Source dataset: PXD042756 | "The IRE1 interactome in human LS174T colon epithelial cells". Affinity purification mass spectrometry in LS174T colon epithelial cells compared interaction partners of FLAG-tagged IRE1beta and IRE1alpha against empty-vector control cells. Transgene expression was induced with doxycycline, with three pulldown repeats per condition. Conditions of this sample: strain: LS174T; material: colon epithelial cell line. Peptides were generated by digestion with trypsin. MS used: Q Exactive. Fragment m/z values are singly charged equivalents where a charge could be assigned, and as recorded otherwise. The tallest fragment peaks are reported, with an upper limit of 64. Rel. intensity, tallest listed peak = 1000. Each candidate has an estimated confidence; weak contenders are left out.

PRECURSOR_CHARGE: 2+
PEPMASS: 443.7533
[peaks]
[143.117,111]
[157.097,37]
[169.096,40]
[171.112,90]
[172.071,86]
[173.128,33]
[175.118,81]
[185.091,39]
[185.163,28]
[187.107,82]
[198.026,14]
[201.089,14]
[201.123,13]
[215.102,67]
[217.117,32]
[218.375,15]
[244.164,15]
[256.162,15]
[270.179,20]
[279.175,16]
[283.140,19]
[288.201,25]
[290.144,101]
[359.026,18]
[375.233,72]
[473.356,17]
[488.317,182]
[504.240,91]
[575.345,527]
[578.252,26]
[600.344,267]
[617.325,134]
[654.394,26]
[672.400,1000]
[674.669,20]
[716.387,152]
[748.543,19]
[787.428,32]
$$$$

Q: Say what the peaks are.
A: y1+ +R 175.12; y3+ +TV 375.23; y4+ +L 488.32; y5+ +S 575.35; y6+ +P 672.40; y7+ +D 787.43; b2+ +VD 215.10; y5-H2O++ 279.18; y6-H2O+ 654.39; a2+ 187.11; int PS-CO 157.10; int SL-CO 173.13; int PS 185.09; int SL 201.12

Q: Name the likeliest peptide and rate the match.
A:
* VDPSLTVR (firm, 99%)

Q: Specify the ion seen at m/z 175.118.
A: The m/z 175.118 peak is y1+, meaning the last residue (R), charge 1+.

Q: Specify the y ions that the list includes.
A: y1, y3, y4, y5, y6 and y7.

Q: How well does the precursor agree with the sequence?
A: The m/z calculates to 443.7533, so the error is +0.1 ppm.